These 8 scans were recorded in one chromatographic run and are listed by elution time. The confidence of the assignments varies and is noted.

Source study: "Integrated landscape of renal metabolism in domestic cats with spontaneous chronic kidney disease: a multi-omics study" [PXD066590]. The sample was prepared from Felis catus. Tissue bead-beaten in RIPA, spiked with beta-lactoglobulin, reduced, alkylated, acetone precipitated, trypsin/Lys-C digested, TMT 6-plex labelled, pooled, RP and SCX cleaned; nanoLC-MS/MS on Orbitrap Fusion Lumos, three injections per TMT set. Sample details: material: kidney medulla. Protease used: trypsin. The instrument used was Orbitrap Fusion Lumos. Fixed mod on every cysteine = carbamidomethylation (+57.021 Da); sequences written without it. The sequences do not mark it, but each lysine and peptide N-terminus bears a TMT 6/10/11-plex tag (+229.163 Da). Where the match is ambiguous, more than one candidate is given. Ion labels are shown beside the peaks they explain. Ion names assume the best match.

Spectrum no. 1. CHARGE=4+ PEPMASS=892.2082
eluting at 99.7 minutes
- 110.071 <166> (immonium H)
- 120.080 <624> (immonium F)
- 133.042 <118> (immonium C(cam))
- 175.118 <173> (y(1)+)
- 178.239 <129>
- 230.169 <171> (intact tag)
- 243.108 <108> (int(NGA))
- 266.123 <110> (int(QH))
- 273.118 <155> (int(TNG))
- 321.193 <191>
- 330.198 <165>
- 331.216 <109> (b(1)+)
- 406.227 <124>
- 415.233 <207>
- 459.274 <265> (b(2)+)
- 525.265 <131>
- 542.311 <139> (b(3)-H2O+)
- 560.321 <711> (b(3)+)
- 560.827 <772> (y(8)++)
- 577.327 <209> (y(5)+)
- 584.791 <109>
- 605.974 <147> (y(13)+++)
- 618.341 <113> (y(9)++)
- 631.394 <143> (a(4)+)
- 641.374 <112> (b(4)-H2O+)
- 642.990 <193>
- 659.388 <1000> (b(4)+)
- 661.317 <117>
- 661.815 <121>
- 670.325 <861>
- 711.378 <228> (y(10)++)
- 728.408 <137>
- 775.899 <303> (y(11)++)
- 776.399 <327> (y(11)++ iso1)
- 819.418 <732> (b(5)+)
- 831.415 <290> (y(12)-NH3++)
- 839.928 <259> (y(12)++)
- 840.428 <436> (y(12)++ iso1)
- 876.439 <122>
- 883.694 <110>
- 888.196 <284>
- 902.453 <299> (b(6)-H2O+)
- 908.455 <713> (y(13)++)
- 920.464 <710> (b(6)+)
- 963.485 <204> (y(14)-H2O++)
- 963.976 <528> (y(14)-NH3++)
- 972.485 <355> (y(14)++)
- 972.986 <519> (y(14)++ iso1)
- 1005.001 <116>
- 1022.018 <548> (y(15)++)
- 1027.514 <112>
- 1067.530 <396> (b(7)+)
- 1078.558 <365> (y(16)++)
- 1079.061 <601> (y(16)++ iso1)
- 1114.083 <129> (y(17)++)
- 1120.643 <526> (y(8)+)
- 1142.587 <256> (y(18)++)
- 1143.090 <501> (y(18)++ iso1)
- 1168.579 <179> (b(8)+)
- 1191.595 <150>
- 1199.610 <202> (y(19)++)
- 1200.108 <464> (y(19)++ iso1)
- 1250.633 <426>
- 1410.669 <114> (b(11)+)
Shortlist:
1. TQTVCTFTNGALVQHQEWDGKESTITR	0.99
Intensity explained: 80%; Cleavages seen: 21 of 26

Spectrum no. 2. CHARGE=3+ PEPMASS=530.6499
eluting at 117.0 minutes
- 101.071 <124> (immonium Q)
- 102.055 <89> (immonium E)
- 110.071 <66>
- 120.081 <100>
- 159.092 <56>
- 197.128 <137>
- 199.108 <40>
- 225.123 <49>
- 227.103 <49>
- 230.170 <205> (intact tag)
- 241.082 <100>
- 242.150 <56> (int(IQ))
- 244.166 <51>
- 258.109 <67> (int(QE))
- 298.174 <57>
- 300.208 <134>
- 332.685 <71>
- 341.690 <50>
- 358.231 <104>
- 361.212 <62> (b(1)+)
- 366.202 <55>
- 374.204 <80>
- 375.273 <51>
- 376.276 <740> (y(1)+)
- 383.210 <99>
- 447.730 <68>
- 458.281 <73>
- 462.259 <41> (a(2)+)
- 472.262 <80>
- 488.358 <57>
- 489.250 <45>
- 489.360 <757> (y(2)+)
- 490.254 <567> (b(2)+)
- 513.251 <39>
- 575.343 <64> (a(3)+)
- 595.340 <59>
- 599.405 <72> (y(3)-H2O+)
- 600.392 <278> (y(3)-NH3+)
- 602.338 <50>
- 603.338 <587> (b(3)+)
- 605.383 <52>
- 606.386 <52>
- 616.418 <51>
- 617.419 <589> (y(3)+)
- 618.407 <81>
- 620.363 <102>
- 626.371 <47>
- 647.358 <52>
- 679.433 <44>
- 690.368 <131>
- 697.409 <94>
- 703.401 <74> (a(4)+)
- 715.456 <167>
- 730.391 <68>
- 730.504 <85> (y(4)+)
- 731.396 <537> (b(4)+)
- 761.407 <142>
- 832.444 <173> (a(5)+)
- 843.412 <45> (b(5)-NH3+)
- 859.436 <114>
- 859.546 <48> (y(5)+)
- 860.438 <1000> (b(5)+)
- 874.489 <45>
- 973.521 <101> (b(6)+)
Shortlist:
1. MEIQEIQLK	0.50
2. MELQEIQLK	0.50
These differ only by I and L, which have the same mass.
Likely also present: M[Oxidation]IAEALPELK, charge 3, m/z 530.32; its peaks: y(3)+ 618.407, b(4)+ 690.368, y(4)+ 715.456, b(5)+ 761.407, b(6)+ 874.489

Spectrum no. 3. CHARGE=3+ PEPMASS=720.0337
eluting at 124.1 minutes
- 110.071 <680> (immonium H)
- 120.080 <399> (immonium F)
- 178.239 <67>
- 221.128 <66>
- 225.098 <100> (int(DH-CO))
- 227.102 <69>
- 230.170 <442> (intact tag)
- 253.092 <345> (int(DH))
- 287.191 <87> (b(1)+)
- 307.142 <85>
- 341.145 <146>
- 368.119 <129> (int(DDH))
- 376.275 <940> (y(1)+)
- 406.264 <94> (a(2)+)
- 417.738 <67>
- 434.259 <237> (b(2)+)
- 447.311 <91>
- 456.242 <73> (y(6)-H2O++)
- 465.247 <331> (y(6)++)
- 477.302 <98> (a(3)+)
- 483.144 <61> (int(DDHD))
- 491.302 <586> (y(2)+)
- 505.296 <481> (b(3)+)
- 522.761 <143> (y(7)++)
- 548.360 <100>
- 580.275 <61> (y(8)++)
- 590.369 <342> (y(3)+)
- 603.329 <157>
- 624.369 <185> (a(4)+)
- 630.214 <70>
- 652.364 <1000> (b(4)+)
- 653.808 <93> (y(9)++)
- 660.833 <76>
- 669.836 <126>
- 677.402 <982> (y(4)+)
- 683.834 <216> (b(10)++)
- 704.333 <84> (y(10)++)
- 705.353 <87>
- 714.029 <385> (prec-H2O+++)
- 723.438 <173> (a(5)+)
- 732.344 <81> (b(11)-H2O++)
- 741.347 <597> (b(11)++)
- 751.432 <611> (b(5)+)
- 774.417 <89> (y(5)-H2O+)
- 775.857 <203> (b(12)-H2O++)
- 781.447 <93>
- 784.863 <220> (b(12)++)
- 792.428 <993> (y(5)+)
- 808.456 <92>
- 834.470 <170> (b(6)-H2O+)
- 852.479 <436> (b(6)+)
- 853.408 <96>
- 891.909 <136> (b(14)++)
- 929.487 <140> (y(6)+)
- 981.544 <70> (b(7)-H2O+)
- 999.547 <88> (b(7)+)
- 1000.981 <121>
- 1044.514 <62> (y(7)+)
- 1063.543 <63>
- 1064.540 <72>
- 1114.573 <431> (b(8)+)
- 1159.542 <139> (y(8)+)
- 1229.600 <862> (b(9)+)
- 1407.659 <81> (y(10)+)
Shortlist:
1. GFAFVTFDDHDSVDK	0.99
Intensity explained: 89%; Cleavages seen: 14 of 14

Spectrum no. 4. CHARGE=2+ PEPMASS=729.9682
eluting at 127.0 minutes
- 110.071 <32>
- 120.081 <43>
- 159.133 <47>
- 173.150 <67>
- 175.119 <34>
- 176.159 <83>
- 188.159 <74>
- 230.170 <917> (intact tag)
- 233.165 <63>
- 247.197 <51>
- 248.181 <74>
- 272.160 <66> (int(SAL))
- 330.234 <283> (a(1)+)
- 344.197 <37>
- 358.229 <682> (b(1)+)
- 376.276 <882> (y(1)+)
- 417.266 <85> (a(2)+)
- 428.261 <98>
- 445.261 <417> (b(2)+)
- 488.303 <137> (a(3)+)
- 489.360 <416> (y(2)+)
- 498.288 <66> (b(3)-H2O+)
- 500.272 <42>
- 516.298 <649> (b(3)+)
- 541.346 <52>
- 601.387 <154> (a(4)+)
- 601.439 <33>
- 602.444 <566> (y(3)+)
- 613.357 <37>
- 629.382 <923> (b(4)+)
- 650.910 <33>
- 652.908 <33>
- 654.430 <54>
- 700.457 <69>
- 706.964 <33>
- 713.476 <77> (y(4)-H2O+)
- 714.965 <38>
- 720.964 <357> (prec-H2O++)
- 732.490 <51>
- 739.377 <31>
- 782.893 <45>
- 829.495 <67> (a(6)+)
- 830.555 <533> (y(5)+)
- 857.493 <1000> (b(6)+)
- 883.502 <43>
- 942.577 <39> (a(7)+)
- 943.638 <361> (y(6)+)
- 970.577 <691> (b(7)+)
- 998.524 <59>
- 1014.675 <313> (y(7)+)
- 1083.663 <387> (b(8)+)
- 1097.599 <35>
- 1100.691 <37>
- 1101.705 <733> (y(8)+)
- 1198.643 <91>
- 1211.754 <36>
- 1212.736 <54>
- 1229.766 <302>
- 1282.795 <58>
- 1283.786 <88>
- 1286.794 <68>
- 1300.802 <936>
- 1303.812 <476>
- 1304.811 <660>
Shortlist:
1. QSALVELLK	0.99
Intensity explained: 72%; Cleavages seen: 7 of 8; Protein: Albumin (ALB, P49064); Location: 550-558; Species: Felis catus

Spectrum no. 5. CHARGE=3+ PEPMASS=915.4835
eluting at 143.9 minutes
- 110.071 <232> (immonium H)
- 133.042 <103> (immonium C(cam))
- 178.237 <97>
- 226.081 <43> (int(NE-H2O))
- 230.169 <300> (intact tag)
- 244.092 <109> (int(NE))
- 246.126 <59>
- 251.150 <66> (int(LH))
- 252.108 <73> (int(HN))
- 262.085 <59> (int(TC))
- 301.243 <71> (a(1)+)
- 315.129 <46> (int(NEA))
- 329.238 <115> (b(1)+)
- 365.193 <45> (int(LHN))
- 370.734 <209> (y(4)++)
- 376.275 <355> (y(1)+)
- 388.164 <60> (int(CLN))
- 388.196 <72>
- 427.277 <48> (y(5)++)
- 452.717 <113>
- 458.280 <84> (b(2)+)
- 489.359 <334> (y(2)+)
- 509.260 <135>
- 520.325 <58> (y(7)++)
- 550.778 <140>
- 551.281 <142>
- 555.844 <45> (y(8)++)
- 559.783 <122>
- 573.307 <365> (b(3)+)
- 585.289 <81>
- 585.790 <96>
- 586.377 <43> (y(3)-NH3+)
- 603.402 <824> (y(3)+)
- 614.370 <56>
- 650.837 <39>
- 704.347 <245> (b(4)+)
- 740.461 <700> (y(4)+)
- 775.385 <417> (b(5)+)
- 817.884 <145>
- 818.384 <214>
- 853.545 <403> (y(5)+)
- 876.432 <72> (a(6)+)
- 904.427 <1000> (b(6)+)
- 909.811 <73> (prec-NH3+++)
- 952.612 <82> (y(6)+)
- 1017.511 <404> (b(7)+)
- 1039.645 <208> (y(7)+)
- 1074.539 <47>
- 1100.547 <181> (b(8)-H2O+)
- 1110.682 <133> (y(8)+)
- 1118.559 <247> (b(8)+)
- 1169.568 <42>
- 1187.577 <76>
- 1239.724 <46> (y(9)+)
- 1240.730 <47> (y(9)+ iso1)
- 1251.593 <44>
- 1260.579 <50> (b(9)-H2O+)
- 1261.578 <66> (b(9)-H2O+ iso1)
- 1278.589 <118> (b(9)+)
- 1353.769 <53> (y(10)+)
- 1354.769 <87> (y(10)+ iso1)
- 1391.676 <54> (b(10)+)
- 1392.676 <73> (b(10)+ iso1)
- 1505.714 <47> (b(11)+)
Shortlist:
1. VEDMAELTCLNEASVLHNLK	0.99
Intensity explained: 83%; Cleavages seen: 19 of 19

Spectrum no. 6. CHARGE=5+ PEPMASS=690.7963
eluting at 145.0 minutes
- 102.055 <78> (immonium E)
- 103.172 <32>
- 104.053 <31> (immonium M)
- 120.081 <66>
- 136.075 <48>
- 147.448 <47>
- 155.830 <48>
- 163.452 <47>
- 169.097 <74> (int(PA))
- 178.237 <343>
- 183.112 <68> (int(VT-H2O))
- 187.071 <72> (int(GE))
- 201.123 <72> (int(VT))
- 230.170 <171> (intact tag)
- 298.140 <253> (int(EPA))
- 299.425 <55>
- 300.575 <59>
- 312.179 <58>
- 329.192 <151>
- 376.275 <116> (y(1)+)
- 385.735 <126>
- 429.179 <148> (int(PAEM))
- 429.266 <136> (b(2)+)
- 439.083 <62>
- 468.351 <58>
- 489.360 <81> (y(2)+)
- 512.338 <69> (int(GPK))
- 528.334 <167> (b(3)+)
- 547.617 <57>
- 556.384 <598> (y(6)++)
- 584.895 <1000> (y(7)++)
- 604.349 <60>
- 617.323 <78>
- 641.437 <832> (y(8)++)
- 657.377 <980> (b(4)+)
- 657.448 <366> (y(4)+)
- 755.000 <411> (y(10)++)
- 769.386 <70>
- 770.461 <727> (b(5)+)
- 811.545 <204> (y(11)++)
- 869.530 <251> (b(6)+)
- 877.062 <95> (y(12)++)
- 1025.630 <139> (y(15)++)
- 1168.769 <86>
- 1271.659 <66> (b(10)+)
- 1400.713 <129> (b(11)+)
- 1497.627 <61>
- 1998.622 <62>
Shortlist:
1. AQVEIVTDGEEPAEMIQVLGPKPALK	0.99
Intensity explained: 81%; Cleavages seen: 16 of 25; Protein: Gelsolin-like domain-containing protein (CAPG, A0ABI7W0S4); Location: 236-261; Species: Felis catus

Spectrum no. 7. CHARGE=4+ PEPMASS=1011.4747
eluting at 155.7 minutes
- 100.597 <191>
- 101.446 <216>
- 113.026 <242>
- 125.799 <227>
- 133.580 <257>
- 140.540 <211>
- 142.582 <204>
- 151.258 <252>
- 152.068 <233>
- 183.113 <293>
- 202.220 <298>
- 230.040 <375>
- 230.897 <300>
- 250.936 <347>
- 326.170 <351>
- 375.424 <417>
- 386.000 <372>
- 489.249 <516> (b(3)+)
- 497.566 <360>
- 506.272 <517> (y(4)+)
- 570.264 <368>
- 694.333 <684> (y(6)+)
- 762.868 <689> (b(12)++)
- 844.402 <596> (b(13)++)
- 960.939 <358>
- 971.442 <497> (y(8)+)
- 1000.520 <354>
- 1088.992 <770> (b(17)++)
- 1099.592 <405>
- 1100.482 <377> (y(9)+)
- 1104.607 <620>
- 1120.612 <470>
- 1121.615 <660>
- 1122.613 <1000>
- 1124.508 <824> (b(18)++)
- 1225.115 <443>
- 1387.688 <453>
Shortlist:
1. GSDWLGDQDAIHYMTEQAPASVVELENYGMPFSR	0.90
Intensity explained: 35%; Cleavages seen: 9 of 33; Protein: Succinate dehydrogenase [ubiquinone] flavoprotein subunit, mitochondrial (SDHA, A0ABI7VTC6); Location: 141-174; Species: Felis catus

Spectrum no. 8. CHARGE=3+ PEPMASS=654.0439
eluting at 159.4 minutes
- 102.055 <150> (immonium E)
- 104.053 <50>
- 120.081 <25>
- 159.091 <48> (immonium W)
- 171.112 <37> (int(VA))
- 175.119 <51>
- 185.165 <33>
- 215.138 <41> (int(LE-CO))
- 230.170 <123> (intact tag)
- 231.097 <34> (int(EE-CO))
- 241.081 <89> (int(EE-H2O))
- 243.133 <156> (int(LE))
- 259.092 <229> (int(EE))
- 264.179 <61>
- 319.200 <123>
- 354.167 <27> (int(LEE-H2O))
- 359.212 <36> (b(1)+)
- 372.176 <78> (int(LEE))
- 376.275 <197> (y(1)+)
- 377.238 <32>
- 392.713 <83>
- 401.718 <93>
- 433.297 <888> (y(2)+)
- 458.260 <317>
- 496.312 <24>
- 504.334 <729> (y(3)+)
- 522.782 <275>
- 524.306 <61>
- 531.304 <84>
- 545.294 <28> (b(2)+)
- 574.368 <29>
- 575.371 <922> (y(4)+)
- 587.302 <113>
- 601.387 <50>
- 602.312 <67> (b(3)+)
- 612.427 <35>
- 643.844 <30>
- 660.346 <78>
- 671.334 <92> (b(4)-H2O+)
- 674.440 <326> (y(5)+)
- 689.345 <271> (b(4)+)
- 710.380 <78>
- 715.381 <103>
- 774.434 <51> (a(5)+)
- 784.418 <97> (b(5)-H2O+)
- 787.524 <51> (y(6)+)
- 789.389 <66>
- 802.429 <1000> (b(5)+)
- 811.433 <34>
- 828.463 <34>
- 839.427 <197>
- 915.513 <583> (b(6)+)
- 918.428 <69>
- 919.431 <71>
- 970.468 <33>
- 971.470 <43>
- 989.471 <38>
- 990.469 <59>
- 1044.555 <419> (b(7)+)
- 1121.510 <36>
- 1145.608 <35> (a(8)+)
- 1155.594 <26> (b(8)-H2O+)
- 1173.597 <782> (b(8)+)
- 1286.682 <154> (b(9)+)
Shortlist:
1. EWGSLLEELVAAGK	0.99
Intensity explained: 76%; Cleavages seen: 13 of 13; Protein: ATP-dependent 6-phosphofructokinase (PFKL, A0ABI7XWV2); Location: 131-144; Species: Felis catus
Likely also present: FFWEMAEEEGWIR, charge 3, m/z 653.65; its peaks: y(1)+ 175.119, b(2)+ 524.306, y(4)+ 531.304, y(5)+ 660.346, y(6)+ 789.389, b(4)+ 839.427, y(7)+ 918.428, b(5)+ 970.468, y(8)+ 989.471